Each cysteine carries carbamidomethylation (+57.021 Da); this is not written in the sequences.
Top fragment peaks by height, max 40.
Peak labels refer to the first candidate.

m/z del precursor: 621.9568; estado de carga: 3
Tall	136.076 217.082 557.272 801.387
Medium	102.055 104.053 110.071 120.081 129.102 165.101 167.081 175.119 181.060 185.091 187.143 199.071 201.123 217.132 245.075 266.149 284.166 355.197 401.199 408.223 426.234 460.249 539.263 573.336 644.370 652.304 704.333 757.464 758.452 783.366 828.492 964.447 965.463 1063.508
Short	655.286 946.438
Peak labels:
| m/z | ion |
|---|---|
| 557.27 | y5 |
| 704.33 | y6 +F |
| 801.39 | y7 +P |
| 401.20 | y7(2+) |
| 964.45 | y8 +Y |
| 1063.51 | y9 +V |
| 245.08 | b2 +DE |
| 129.10 | y1-H2O |
| 539.26 | y5-H2O |
| 783.37 | y7-H2O |
| 946.44 | y8-H2O |
| 217.08 | a2 |
| 167.08 | int. PS-H2O |
| 185.09 | int. PS |
| 355.20 | int. PSVA |
| 426.23 | int. PSVAA |
| 102.06 | immonium E |
| 104.05 | immonium M |
| 110.07 | immonium H |
| 120.08 | immonium F |
| 136.08 | immonium Y |
Best match: DEPSVAAMVYPFTGDHK 90%
Modifications: none; Elemental formula: C83H122N20O27S; Calculated mass: 1862.8509 Da; Intensity explained: 65%; Cleavages seen: 6 of 16; Organism: Homo sapiens

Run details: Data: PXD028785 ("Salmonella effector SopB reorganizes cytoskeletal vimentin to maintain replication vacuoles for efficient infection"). The sample material stems from Homo sapiens. The study asks how the Salmonella Typhimurium effector SopB reorganizes host vimentin around Salmonella-containing vacuoles. Vimentin was immunoprecipitated from mock-treated and Salmonella-infected human epithelial cells, and the co-precipitated host and bacterial proteins were identified by LC-MS/MS. Conditions of this sample: material: cell lysate; extract: anti-vimentin immunoprecipitation. For digestion, trypsin was used. The fragmentation method was HCD, and the measurements were made on Q Exactive HF.